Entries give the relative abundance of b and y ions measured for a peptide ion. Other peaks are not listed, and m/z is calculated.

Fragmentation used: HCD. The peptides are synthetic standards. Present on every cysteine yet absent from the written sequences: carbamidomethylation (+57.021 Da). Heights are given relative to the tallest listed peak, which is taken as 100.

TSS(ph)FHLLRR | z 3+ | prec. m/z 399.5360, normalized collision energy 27
175.119 (33) (y1)
189.087 (17) (b2)
222.656 (5) (y3++)
279.198 (16) (y4++)
347.727 (47) (y5++)
421.261 (100) (y6++)
444.304 (8) (y3)
504.761 (25) (y7++)
548.277 (8) (y8++)
557.388 (10) (y4)

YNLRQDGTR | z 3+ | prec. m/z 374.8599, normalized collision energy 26
175.119 (4) (y1)
276.167 (1) (y2)
278.114 (4) (b2)
333.188 (16) (y3)
366.691 (10) (y6++)
423.233 (49) (y7++)
448.215 (4) (y4)
480.254 (100) (y8++)
576.274 (5) (y5)

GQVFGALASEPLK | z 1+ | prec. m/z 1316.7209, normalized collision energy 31
147.113 (23) (y1)
186.087 (25) (b2)
285.156 (22) (b3)
357.250 (100) (y3)
486.292 (22) (y4)
560.283 (40) (b6)
573.324 (73) (y5)
644.361 (91) (y6)
673.367 (32) (b7)
744.404 (43) (b8)
757.445 (61) (y7)
828.483 (22) (y8)
831.436 (13) (b9)
885.504 (29) (y9)
960.479 (24) (b10)
1032.572 (35) (y10)
1131.641 (13) (y11)